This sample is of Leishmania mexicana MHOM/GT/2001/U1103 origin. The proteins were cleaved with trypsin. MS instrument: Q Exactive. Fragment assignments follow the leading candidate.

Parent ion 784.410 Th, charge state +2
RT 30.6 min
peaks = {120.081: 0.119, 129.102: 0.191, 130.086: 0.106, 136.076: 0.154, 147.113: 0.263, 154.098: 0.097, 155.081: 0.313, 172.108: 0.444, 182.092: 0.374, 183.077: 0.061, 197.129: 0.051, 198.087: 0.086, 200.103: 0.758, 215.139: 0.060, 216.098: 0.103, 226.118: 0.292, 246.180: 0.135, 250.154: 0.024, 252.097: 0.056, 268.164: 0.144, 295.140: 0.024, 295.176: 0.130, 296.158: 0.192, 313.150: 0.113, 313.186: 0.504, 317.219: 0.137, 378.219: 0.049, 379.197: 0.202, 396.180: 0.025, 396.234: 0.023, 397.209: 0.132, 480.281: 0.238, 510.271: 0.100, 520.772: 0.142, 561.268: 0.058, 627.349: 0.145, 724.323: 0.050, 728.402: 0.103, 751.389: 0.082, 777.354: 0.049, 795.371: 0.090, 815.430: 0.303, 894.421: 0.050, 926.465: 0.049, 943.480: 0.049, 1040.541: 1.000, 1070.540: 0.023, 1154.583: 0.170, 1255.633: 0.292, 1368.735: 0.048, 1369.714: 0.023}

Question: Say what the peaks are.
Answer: y1+ +K = 147.113 | y2+ +V = 246.180 | y3+ +A = 317.219 | y4+ +Y = 480.281 | y5+ +F = 627.349 | y6+ +T = 728.402 | y7+ +S = 815.430 | y8+ +Q = 943.480 | y9+ +P = 1040.541 | y9++ = 520.772 | y10+ +N = 1154.583 | y11+ +T = 1255.633 | b2+ +QA = 200.103 | b3+ +I = 313.186 | y1-H2O+ = 129.102 | y1-NH3+ = 130.086 | y8-NH3+ = 926.465 | b2-H2O+ = 182.092 | b2-NH3+ = 183.077 | b3-H2O+ = 295.176 | b3-NH3+ = 296.158 | b4-NH3+ = 397.209 | b5-H2O+ = 510.271 | a2+ = 172.108 | IT-H2O internal = 197.129 | TN-H2O internal = 198.087 | IT internal = 215.139 | TN internal = 216.098 | PQ internal = 226.118 | TNP-H2O internal = 295.140 | TNP internal = 313.150 | PQSTF internal = 561.268 | immonium F = 120.081 | immonium Y = 136.076

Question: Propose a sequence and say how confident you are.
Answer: QAITNPQSTFYAVK
Est. probability: 0.99

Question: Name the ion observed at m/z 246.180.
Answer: m/z 246.180 is y2+: the last 2 residues (VK), charge 1+.